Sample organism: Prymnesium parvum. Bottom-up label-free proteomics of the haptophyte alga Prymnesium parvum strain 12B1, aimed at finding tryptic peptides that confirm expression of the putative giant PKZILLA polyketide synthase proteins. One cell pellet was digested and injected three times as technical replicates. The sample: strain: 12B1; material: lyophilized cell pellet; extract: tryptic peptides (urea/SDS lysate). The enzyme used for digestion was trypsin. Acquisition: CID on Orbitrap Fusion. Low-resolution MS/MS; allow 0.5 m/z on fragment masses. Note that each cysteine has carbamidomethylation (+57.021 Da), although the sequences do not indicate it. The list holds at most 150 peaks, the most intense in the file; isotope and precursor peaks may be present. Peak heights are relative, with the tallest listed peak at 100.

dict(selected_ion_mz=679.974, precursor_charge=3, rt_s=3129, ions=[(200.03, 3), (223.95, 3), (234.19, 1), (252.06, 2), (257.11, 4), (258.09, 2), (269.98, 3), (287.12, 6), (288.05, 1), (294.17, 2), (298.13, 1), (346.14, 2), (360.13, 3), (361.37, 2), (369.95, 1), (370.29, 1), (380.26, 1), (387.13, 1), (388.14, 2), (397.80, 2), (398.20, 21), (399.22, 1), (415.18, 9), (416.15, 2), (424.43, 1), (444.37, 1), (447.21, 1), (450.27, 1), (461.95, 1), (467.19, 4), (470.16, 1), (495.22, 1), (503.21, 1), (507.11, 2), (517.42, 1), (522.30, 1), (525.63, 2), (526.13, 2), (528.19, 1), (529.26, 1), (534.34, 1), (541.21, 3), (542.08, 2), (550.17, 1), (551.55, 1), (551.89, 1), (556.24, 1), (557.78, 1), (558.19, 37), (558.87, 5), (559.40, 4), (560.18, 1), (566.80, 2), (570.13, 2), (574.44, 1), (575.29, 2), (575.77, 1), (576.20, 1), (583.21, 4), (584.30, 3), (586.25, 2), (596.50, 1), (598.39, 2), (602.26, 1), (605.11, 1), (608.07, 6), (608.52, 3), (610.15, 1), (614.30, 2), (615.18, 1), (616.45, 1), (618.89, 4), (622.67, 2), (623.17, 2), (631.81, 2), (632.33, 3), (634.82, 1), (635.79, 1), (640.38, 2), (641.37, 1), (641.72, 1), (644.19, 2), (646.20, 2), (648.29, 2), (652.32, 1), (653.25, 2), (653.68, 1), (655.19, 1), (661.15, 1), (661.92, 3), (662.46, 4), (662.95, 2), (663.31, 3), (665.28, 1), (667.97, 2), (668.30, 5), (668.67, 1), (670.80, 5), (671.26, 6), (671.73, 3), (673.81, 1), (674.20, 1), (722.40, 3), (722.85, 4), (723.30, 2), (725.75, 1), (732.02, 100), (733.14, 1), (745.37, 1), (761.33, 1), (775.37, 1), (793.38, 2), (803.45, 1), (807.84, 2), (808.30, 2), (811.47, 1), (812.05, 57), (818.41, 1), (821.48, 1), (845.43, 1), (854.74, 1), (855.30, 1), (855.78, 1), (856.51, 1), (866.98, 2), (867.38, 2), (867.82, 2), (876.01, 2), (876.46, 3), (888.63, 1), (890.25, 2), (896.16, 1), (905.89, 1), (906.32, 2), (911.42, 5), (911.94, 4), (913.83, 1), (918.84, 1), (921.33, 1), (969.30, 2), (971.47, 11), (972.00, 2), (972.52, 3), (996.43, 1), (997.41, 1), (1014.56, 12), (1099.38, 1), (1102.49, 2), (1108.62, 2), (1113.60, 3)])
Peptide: ESAQCPEADEKAFQNVSK, almost certain
Monoisotopic mass: 2036.9109 Da
Share of listed intensity explained: 48%
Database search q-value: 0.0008
Source protein: UTP--glucose-1-phosphate uridylyltransferase (AB1Y20_007697, A0AB34IXM8)
Residues: 283-300
Organism: Prymnesium parvum
Neutral mass: 2036.900 Da
Order taken from the database: E1-S2, P6-E7, D9-K11, F13-K18
Fragment ions: b4-H2O+ at 398.20, b4-H2O+ 13C at 399.22, b5-H2O+ or y5-NH3+ at 558.19, y10++ at 583.21, y11++ at 618.89, y6+ at 722.40, y13++ at 732.02, y7+ at 793.38, y14++ at 812.05, y15++ at 876.01, y16++ at 911.42, b9-NH3+ at 971.47